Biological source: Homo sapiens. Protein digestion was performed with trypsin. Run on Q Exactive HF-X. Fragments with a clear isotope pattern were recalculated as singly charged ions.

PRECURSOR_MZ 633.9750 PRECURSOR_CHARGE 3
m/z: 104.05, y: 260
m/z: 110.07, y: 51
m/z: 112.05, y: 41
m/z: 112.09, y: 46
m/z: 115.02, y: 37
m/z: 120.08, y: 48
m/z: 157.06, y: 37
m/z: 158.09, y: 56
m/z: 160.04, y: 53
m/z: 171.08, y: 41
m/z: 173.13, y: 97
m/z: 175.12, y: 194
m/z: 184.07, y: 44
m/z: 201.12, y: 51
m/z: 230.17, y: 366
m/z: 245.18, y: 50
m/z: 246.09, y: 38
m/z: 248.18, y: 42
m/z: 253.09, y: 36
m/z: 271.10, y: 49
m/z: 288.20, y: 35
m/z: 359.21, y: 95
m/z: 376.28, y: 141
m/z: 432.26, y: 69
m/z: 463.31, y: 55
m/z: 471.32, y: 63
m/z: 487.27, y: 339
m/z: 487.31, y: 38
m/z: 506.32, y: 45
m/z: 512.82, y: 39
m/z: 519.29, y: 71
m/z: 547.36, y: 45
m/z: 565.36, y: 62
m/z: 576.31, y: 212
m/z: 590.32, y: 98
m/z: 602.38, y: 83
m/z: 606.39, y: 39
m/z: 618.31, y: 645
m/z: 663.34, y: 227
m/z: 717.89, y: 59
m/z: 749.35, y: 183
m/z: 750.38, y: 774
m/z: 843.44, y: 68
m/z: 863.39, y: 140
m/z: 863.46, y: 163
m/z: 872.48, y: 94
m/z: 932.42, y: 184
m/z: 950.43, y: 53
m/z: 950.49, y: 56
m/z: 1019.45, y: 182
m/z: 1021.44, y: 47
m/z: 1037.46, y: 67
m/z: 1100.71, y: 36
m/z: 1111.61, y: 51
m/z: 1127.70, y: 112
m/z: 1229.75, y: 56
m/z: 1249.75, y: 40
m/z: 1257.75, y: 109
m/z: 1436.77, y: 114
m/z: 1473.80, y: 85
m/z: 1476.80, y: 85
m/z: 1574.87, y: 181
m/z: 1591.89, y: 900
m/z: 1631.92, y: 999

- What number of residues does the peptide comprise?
  16 residues in total.

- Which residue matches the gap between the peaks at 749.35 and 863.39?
  With a residue mass of 114.04, asparagine (N) matches the gap of 114.04.

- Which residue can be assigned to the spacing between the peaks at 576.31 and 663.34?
  Spacing 87.03 -> serine (S), residue mass 87.03.

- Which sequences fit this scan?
  (+229.16)-EQMMNSSISSGSGSLR
Assignment confidence: 99%

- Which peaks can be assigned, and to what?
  [(104.05, "M immonium"), (112.09, "R-NH3 immonium"), (158.09, "y1-NH3+"), (173.13, "int. SI-CO"), (175.12, "y1+"), (201.12, "int. SI"), (230.17, "cleaved tag"), (246.09, "int. MN"), (288.20, "y2+"), (359.21, "b1+"), (432.26, "y4+"), (487.27, "b2+"), (519.29, "y5+"), (576.31, "y6+"), (590.32, "a3+"), (618.31, "b3+"), (663.34, "y7+"), (749.35, "b4+"), (750.38, "y8+"), (863.39, "b5+"), (863.46, "y9+"), (932.42, "b6-H2O+"), (950.43, "b6+"), (950.49, "y10+"), (1019.45, "b7-H2O+"), (1037.46, "b7+")]

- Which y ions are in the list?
  y1, y2, y4, y5, y6, y7, y8, y9 and y10.

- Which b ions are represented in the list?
  b1, b2, b3, b4, b5, b6 and b7.

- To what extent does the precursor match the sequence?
  Referenced to the computed m/z of 633.9749, the error is +0.1 ppm.

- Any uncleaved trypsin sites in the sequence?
  Zero missed sites.